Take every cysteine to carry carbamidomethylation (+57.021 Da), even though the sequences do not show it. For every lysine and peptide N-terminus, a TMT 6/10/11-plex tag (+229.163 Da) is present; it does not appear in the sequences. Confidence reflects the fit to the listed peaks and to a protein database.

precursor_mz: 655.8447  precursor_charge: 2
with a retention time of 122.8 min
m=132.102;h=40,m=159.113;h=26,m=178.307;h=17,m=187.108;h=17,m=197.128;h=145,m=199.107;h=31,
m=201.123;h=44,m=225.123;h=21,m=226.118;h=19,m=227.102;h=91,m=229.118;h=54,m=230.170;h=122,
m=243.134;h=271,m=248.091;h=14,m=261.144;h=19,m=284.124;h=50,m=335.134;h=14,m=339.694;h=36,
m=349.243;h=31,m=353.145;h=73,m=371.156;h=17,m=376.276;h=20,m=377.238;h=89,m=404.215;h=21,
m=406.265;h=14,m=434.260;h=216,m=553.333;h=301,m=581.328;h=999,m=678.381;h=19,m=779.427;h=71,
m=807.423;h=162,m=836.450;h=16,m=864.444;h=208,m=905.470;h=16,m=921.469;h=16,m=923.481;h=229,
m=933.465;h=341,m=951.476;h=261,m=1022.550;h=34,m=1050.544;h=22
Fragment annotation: 132.10: y1 | 261.14: y2 | 377.24: b1 | 434.26: b2 | 581.33: b3 | 678.38: b4 | 807.42: b5 | 864.44: b6 | 951.48: b7 | 1050.54: b8 | 243.13: y2-H2O | 933.47: b7-H2O | 349.24: a1 | 406.27: a2 | 553.33: a3 | 779.43: a5 | 836.45: a6 | 923.48: a7 | 1022.55: a8 | 159.11: int SV-CO | 187.11: int SV | 199.11: int PE-CO | 201.12: int VE-CO | 227.10: int PE | 229.12: int VE | 284.12: int PEG | 371.16: int PEGS | 230.17: whole tag
Putative peptide: FGFPEGSVEL, 99%
Modifications: only the fixed ones
Elemental formula: C59[13C]4H92N11[15N]O18
Calculated mass: 1309.6757 Da
Matched intensity: 90%
From protein: Small ribosomal subunit protein uS3 (Rps3, P62908)
Taxon: Mus musculus
Neutral mass: 1309.675 Da
Cleavage: one end was not made by the enzyme
Order not shown by the fragments: none

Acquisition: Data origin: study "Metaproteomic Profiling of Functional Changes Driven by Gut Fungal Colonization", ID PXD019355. Source species: Mus musculus. The sample: material: jejunal tissue. Proteolysis: trypsin. The mass spectrometer used was Orbitrap Fusion Lumos, with HCD as the fragmentation method.